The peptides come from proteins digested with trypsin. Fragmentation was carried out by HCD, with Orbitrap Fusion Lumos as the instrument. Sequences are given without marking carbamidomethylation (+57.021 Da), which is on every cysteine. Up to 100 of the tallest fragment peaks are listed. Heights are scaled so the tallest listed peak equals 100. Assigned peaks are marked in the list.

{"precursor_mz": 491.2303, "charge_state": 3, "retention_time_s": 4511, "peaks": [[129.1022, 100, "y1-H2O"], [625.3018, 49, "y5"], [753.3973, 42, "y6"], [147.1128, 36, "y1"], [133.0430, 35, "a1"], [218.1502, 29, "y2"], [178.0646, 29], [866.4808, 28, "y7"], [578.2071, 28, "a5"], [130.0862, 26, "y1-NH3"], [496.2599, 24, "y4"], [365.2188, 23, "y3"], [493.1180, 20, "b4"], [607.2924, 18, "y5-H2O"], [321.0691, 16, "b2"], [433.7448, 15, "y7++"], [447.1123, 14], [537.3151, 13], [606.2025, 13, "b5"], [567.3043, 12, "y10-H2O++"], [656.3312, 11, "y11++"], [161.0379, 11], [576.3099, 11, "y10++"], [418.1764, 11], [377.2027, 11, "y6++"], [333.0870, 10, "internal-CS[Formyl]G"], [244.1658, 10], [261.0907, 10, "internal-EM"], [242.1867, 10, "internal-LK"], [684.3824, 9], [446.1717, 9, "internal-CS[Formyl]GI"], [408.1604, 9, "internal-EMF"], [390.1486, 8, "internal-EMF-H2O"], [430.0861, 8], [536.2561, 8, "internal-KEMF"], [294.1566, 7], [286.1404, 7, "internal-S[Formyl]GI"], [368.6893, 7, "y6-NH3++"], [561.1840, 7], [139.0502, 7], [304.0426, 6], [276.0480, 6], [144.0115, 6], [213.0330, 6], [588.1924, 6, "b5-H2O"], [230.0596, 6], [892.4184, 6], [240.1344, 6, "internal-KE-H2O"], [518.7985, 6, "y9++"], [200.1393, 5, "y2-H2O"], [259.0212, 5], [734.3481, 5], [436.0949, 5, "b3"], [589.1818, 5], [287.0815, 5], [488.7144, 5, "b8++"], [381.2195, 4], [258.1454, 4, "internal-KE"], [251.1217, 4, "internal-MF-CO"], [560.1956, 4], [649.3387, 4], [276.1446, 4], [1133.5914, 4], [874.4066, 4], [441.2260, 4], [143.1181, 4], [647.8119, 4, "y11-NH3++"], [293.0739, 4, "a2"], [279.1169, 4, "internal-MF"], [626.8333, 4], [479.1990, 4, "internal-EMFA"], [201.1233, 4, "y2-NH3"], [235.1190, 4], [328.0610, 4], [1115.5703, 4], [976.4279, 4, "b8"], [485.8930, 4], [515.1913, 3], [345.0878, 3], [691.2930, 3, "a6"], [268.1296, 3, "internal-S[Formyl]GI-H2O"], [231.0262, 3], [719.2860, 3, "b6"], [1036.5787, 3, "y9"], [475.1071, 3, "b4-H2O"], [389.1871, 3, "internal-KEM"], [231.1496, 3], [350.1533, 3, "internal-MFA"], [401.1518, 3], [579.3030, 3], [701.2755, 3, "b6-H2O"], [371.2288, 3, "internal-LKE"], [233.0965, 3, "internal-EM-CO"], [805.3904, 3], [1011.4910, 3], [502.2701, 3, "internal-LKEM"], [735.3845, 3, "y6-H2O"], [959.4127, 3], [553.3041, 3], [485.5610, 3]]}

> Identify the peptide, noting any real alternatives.
- CCS[Formyl]GILKEMFAK [0.90]

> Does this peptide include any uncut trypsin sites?
After K7; 1 in total.

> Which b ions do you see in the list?
b2, b3, b4, b5, b6 and b8.

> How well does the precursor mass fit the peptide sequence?
Calc. m/z 491.2296, error +1.5 ppm.

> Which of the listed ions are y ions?
y1, y2, y3, y4, y5, y6, y7, y9, y10 and y11.